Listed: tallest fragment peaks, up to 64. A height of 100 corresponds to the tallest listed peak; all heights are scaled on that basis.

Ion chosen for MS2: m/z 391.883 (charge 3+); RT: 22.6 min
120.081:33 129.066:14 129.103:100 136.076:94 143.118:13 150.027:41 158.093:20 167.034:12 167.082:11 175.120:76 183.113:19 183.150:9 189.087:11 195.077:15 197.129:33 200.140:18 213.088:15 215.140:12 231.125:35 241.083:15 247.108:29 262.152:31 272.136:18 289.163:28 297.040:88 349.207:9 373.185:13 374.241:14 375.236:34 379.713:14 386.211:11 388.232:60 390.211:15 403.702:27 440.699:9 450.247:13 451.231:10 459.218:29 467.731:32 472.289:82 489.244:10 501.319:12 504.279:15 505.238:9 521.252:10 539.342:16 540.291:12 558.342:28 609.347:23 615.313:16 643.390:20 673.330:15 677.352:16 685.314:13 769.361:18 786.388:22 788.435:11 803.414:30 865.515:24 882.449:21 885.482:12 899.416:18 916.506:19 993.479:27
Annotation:
mz,ion
175.120,y1
289.163,y2
388.232,y3
501.319,y4
558.342,y5
373.185,b3
673.330,b6
885.482,b8
158.093,y1-NH3
272.136,y2-NH3
189.087,a2
386.211,precursor-NH3(3+)
Rank 1: DTRDKGLVNR (almost certain, 99%)
PTMs: none | Elemental formula: C47H84N18O17 | Cleavages seen: 6 of 9 | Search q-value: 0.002 | Organism: Homo sapiens | Precursor neutral mass: 1172.627 Da | Residues the ladder does not order: D1-R3, D4-K5

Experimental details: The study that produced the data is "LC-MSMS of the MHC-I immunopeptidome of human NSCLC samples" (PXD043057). The sample originates from Homo sapiens. Sample conditions: material: lung tumor tissue; clinical group: non-small cell lung carcinoma; extract: MHC class I immunoprecipitation (W6/32), eluted peptides. The samples were not digested with a protease. The instrument was orbitrap.